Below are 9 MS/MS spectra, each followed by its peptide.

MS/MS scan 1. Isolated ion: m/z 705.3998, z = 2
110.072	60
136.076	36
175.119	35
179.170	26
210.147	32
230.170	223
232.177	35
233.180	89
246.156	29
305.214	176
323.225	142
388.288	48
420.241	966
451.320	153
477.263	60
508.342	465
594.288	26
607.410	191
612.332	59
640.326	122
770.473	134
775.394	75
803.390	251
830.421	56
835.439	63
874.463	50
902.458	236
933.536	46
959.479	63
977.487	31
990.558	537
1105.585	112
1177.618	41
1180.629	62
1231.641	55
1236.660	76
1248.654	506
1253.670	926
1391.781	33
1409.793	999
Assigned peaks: {"451.320": "y1", "508.342": "y2", "607.410": "y3", "770.473": "y4", "933.536": "y5", "990.558": "y6", "420.241": "b1", "477.263": "b2", "640.326": "b3", "803.390": "b4", "902.458": "b5", "959.479": "b6", "612.332": "a3", "775.394": "a4", "874.463": "a5", "1409.793": "precursor", "136.076": "immonium Y", "305.214": "cleaved tag"}
Sequence: [TMTpro]-N[Deamidated]GYYVGK[TMTpro]
Estimated confidence: 99%
Alternative assignments: -
Error: +0.2 ppm | Matched intensity: 63% | Bonds covered: 6 of 6 | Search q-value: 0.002 | From protein: Pyruvate dehydrogenase phosphatase regulatory subunit, mitochondrial (PDPR, A0A9F2R8W8)

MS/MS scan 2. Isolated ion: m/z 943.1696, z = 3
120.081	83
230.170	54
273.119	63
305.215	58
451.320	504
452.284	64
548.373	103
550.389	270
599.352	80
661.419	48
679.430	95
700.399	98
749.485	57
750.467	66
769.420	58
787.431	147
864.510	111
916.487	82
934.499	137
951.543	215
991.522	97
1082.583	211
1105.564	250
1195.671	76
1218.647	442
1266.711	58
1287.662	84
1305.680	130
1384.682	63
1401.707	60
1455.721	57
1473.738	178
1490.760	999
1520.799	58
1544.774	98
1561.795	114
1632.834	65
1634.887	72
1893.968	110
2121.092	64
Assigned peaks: {"451.320": "y1", "550.389": "y2", "679.430": "y3", "750.467": "y4", "864.510": "y5", "951.543": "y6", "1082.583": "y7", "1195.671": "y8", "1266.711": "y9", "452.284": "b1", "599.352": "b2", "700.399": "b3", "787.431": "b4", "934.499": "b5", "991.522": "b6", "1105.564": "b7", "1218.647": "b8", "1305.680": "b9", "1490.760": "b11", "1561.795": "b12", "1632.834": "b13", "661.419": "y3-H2O", "769.420": "b4-H2O", "916.487": "b5-H2O", "1287.662": "b9-H2O", "1401.707": "b10-H2O", "1473.738": "b11-NH3", "1544.774": "b12-NH3", "273.119": "int(SNA)", "120.081": "immonium F", "305.215": "cleaved tag"}
Sequence: [TMTpro]-FFTSFGNLSNAAAIMSNAQ[Deamidated]VK[TMTpro]
Estimated confidence: 85%
Alternative assignments: [TMTpro]-FFTSFGNLSNAAAIMSN[Deamidated]AQVK[TMTpro], 15%
Error: -0.1 ppm | Matched intensity: 89% | Bonds covered: 19 of 20 | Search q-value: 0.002 | From protein: Hemoglobin subunit beta-like (LOC103062685, A0A9F2RFP6)

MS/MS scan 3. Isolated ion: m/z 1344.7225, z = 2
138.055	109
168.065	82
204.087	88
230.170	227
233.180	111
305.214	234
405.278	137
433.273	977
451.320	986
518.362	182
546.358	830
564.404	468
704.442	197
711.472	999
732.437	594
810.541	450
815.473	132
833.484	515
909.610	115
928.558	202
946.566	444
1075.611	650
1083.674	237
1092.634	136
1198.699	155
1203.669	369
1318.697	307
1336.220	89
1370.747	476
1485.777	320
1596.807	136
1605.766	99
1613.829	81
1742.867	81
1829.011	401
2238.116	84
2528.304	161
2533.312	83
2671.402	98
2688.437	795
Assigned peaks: {"451.320": "y1", "564.404": "y2", "711.472": "y3", "810.541": "y4", "909.610": "y5", "1083.674": "y7", "1198.699": "y8", "1370.747": "y10", "1485.777": "y11", "1613.829": "y12", "1742.867": "y13", "433.273": "b1", "546.358": "b2", "732.437": "b3", "833.484": "b4", "946.566": "b5", "1075.611": "b6", "1203.669": "b7", "1318.697": "b8", "1605.766": "b11", "2238.116": "b17", "1596.807": "y12-NH3", "815.473": "b4-H2O", "928.558": "b5-H2O", "405.278": "a1", "518.362": "a2", "704.442": "a3", "1336.220": "precursor-NH3(2+)", "2688.437": "precursor", "305.214": "cleaved tag"}
Sequence: [TMTpro]-QIWTLEQN[Deamidated]GDDSSVVFLK[TMTpro]
Estimated confidence: 99%
Alternative assignments: -
Error: +0.0 ppm | Matched intensity: 88% | Bonds covered: 15 of 17 | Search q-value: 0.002 | From protein: Fascin (LOC103050661, A0A9F5IX85)

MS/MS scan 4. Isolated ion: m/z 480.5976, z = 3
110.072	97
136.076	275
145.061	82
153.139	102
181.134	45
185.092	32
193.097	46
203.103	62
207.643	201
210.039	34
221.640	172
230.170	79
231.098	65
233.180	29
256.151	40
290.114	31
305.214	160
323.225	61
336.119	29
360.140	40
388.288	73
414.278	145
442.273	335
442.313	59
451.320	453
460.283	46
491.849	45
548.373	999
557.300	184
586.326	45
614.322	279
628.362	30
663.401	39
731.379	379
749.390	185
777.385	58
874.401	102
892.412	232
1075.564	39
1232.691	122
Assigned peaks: {"451.320": "y1", "548.373": "y2", "663.401": "y3", "442.273": "b1", "221.640": "b1(2+)", "557.300": "b2", "614.322": "b3", "777.385": "b4", "892.412": "b5", "874.401": "b5-H2O", "414.278": "a1", "586.326": "a3", "749.390": "a4", "336.119": "int(N[Deamidated]GY)", "110.072": "immonium H", "136.076": "immonium Y", "305.214": "cleaved tag"}
Sequence: [TMTpro]-HN[Deamidated]GYDPK[TMTpro]
Estimated confidence: 99%
Alternative assignments: -
Error: +0.6 ppm | Matched intensity: 69% | Bonds covered: 6 of 6 | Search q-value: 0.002 | From protein: Creatine kinase S-type, mitochondrial (CKMT2, A0A9F2N2V7)

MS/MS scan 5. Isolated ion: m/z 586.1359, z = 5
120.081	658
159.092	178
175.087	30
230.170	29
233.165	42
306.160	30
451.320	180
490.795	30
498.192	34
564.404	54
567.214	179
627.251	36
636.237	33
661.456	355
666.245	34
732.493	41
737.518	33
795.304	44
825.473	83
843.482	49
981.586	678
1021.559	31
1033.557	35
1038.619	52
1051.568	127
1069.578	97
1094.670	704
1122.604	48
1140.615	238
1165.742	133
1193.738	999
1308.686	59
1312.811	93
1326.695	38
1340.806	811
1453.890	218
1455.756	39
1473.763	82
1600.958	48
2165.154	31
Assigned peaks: {"451.320": "y1", "564.404": "y2", "661.456": "y3", "732.493": "y4", "1069.578": "y7", "1140.615": "y8", "1326.695": "y9", "1473.763": "y10", "737.518": "b1", "981.586": "b3", "1094.670": "b4", "1193.738": "b5", "1340.806": "b6", "1453.890": "b7", "1600.958": "b8", "1051.568": "y7-H2O", "1122.604": "y8-H2O", "1308.686": "y9-H2O", "1455.756": "y10-H2O", "1165.742": "a5", "1312.811": "a6", "120.081": "immonium F", "159.092": "immonium W"}
Sequence: [TMTpro]-K[TMTpro]EDLVFLFWAPESAPLK[TMTpro] + an aluminium ion in place of three protons (+23.958 Da) (site open)
Estimated confidence: 90%
Alternative assignments: -
From protein: Cofilin-2-like (LOC103062012, A0A9F2R965)

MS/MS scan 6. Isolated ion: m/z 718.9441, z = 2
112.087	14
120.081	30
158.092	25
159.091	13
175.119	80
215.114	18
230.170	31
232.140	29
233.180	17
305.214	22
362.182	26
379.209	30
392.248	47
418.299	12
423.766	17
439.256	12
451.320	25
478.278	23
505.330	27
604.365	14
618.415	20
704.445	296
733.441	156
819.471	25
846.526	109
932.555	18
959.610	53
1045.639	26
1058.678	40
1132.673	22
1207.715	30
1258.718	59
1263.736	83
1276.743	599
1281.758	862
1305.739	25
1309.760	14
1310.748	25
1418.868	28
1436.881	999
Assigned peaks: {"175.119": "y1", "232.140": "y2", "379.209": "y3", "478.278": "y4", "704.445": "y6", "819.471": "y7", "932.555": "y8", "1045.639": "y9", "392.248": "b1", "505.330": "b2", "618.415": "b3", "733.441": "b4", "846.526": "b5", "959.610": "b6", "1058.678": "b7", "158.092": "y1-NH3", "215.114": "y2-NH3", "362.182": "y3-NH3", "1436.881": "precursor", "112.087": "immonium R-NH3", "120.081": "immonium F", "305.214": "cleaved tag"}
Sequence: [TMTpro]-SLLDLIVFGR
Estimated confidence: 99%
Alternative assignments: -
Error: +0.9 ppm | Matched intensity: 53% | Bonds covered: 9 of 9 | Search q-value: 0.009 | From protein: Succinate dehydrogenase [ubiquinone] flavoprotein subunit, mitochondrial (LOC103055336, A0A9F2RA87)

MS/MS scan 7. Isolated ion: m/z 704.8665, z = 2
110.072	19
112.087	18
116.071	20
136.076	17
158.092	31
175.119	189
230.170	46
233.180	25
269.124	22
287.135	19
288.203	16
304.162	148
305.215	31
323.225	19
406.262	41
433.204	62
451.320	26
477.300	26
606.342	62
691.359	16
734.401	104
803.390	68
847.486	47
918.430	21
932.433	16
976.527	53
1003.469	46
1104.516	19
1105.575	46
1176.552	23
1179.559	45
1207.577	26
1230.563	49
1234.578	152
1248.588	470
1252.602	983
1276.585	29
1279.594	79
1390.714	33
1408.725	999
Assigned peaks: {"175.119": "y1", "304.162": "y2", "433.204": "y3", "803.390": "y6", "932.433": "y7", "1003.469": "y8", "406.262": "b1", "477.300": "b2", "606.342": "b3", "734.401": "b4", "847.486": "b5", "976.527": "b6", "1105.575": "b7", "158.092": "y1-NH3", "287.135": "y2-NH3", "1408.725": "precursor", "112.087": "immonium R-NH3", "305.215": "cleaved tag"}
Sequence: [TMTpro]-TAQ[Deamidated]QLEEER
Estimated confidence: 99%
Alternative assignments: -
Error: +1.3 ppm | Matched intensity: 48% | Bonds covered: 8 of 8 | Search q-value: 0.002 | From protein: Titin (TTN, A0A9F5I8Y1)

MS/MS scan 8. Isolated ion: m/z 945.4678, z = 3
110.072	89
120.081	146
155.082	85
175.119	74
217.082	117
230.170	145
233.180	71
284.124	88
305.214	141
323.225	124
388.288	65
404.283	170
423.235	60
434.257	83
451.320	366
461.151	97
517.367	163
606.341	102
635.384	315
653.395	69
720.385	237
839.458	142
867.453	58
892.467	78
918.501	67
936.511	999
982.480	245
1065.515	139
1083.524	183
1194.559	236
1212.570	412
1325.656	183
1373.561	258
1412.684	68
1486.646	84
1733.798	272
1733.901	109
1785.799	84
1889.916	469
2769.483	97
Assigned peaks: {"451.320": "y1", "653.395": "y2", "839.458": "y4", "936.511": "y5", "434.257": "b1", "606.341": "b3", "720.385": "b4", "867.453": "b5", "982.480": "b6", "1083.524": "b7", "1212.570": "b8", "1325.656": "b9", "1412.684": "b10", "1785.799": "b13", "635.384": "y2-H2O", "918.501": "y5-H2O", "1065.515": "b7-H2O", "1194.559": "b8-H2O", "155.082": "int(PG)", "217.082": "int(DT)", "284.124": "int(PGE)", "461.151": "int(SEED)", "120.081": "immonium F", "305.214": "cleaved tag"}
Sequence: [TMTpro]-ETANFDTEISEEDIPGEW[Oxidation]K[TMTpro]
Estimated confidence: 90%
Alternative assignments: -
Error: +0.9 ppm | Matched intensity: 67% | Bonds covered: 14 of 18 | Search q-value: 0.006 | From protein: Titin (TTN, A0A9F5I8Y1)

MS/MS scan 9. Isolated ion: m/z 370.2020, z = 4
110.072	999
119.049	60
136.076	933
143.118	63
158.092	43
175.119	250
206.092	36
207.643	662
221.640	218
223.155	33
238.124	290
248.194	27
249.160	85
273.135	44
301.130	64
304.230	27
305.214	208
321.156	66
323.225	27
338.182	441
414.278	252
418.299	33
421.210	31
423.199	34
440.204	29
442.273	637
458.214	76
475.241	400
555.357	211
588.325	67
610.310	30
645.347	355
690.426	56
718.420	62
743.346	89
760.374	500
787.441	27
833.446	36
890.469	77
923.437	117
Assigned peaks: {"175.119": "y1", "338.182": "y2", "475.241": "y3", "238.124": "y3(2+)", "588.325": "y4", "645.347": "y5", "760.374": "y6", "923.437": "y7", "442.273": "b1", "221.640": "b1(2+)", "555.357": "b2", "718.420": "b3", "833.446": "b4", "890.469": "b5", "158.092": "y1-NH3", "321.156": "y2-NH3", "458.214": "y3-NH3", "743.346": "y6-NH3", "414.278": "a1", "690.426": "a3", "273.135": "int(HY-CO)", "301.130": "int(HY)", "423.199": "int(N[Deamidated]GIH)", "110.072": "immonium H", "136.076": "immonium Y", "305.214": "cleaved tag"}
Sequence: [TMTpro]-HLYN[Deamidated]GIHYR
Estimated confidence: 99%
Alternative assignments: -
Error: -0.6 ppm | Matched intensity: 85% | Bonds covered: 8 of 8 | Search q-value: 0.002 | From protein: NAD(P)H oxidoreductase RTN4IP1, mitochondrial (RTN4IP1, A0A9F2NHS3)

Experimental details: Taxon: Python bivittatus. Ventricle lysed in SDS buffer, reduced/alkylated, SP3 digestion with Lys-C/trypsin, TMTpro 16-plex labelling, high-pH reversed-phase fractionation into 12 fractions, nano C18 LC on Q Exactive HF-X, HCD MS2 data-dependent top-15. Protein digestion was performed with trypsin. MS/MS acquired on Q Exactive HF-X. Fragments with a clear isotope pattern were recalculated as singly charged ions.